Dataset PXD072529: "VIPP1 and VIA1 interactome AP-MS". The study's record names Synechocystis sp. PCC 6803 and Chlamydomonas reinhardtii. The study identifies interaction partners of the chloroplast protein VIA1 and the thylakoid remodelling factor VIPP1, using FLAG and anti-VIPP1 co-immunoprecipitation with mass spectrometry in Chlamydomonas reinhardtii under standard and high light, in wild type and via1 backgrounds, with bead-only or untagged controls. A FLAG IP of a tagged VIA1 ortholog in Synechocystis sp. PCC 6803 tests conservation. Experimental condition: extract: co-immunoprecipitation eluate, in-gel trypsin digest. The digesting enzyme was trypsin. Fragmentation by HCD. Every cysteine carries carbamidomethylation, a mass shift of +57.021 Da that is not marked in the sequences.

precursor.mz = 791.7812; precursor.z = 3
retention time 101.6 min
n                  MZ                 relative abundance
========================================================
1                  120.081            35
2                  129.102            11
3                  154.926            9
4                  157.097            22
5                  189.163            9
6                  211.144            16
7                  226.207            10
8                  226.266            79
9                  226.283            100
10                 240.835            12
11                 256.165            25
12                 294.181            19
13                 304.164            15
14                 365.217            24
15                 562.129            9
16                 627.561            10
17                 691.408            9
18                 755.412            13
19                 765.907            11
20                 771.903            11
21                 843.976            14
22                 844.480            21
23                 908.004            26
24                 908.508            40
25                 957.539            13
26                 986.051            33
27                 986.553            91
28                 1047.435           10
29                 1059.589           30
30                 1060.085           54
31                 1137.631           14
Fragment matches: y2 +FK 294.181, y3 +A 365.217, y6 +NLV 691.408, y15++ 843.976, y16++ +Q 908.004, y17++ +V 957.539, y18++ +G 986.051, y19++ +F 1059.589, y21++ +GV 1137.631, b2 +VG 157.097, b3 +V 256.165, a2 129.102, int(GVF) 304.164, immonium F 120.081, y15++ iso1 844.480, y16++ iso1 908.508, y19++ iso1 1060.085
Plausible peptides: {"VGVFGVQNSLRPILSDNLVAFK": "90%"}
Chemical formula: C109H177N29O30
Mass error: +0.1 ppm
Explained intensity: 51%
Cleavages seen: 10 of 21
Residues whose order the peaks leave open: N8-D16, N17-V19, F21-K22